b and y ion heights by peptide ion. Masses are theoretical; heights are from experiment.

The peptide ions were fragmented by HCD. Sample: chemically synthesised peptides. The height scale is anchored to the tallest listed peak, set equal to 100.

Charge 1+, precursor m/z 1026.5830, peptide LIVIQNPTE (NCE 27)
227.175 36 (b2+)
249.108 7 (y2+)
326.244 100 (b3+)
346.161 74 (y3+)
439.328 36 (b4+)
460.204 76 (y4+)
567.386 34 (b5+)
588.262 36 (y5+)
681.429 75 (b6+)
701.346 16 (y6+)
778.482 5 (b7+)
800.415 10 (y7+)
879.530 3 (b8+)

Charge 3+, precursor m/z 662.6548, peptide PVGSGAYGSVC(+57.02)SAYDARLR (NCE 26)
175.119 1 (y1+)
197.128 15 (b2+)
254.150 4 (b3+)
258.174 3 (y4++)
341.182 3 (b4+)
398.203 1 (b5+)
469.241 2 (b6+)
515.341 3 (y4+)
556.269 1 (y9++)
605.803 1 (y10++)
632.304 2 (b7+)
649.320 1 (y11++)
677.830 8 (y12++)
759.362 9 (y13++)
794.880 6 (y14++)
823.391 13 (y15++)
866.907 9 (y16++)
875.426 1 (b10+)
895.418 100 (y17++)
944.952 19 (y18++)

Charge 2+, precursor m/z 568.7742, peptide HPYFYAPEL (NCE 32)
132.102 31 (y1+)
235.119 57 (b2+)
261.145 7 (y2+)
358.197 71 (y3+)
390.179 4 (b6++)
398.182 7 (b3+)
429.234 5 (y4+)
545.251 23 (b4+)
708.314 30 (b5+)
779.351 100 (b6+)
1005.446 9 (b8+)

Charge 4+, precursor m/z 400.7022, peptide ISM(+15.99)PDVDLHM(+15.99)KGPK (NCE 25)
147.113 12 (y1+)
201.123 18 (b2+)
244.166 14 (y2+)
276.158 9 (y7+++)
301.187 13 (y3+)
314.501 2 (y8+++)
347.523 3 (y9+++)
348.159 11 (b3+)
357.192 16 (y6++)
413.734 42 (y7++)
418.217 12 (y11+++)
429.282 2 (y4+)
445.212 3 (b4+)
467.228 7 (y12+++)
471.247 60 (y8++)
496.239 6 (y13+++)
520.781 62 (y9++)
560.238 20 (b5+)
576.317 11 (y5+)
578.295 15 (y10++)
626.821 100 (y11++)
713.376 11 (y6+)
826.460 5 (y7+)
941.487 3 (y8+)

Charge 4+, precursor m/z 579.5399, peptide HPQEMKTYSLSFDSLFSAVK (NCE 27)
147.113 13 (y1+)
246.181 5 (y2+)
276.163 6 (y5++)
317.218 5 (y3+)
404.250 22 (y4+)
507.269 5 (y9++)
551.319 100 (y5+)
608.295 14 (b10++)
623.261 5 (b5+)
651.811 18 (b11++)
664.403 18 (y6+)
725.345 5 (b12++)
751.435 25 (y7+)
782.859 23 (b13++)
826.375 13 (b14++)
866.462 24 (y8+)
882.917 5 (b15++)
1013.530 5 (y9+)

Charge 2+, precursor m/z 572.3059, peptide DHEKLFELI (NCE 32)
132.102 76 (y1+)
245.186 68 (y2+)
253.093 100 (b2+)
382.136 41 (b3+)
450.217 28 (b7++)
506.759 32 (b8++)
623.315 43 (b5+)
770.383 27 (b6+)
899.426 89 (b7+)
1012.510 24 (b8+)